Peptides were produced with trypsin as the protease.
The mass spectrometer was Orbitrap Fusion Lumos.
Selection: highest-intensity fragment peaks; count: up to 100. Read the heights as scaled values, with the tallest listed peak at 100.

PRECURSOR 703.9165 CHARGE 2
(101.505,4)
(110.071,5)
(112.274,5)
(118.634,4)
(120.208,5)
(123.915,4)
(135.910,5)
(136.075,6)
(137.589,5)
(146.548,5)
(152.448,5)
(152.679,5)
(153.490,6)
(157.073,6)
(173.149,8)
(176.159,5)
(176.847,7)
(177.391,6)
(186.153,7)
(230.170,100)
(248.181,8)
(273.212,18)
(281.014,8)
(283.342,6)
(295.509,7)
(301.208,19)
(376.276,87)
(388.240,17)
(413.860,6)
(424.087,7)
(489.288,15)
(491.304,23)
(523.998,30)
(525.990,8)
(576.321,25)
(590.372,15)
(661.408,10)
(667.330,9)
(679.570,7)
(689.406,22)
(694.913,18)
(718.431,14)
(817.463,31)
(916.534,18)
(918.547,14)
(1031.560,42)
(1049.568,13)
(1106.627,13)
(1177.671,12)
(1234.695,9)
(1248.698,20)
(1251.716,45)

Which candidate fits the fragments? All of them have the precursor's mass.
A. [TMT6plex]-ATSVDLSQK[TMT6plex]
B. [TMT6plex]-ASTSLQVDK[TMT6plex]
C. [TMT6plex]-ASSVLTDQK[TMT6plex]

B, that is, [TMT6plex]-ASTSLQVDK[TMT6plex].

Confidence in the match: near certain
Peaks accounted for: intact tag (230.17), a1 (273.21), b1 (301.21), y1 (376.28), b2 (388.24), b3 (489.29), y2 (491.30), b4 (576.32), y3 (590.37), a5 (661.41), b5 (689.41), prec-H2O++ (694.91), y4 (718.43), b6 (817.46), b7 (916.53), y6 (918.55), b8 (1031.56), y8 (1106.63)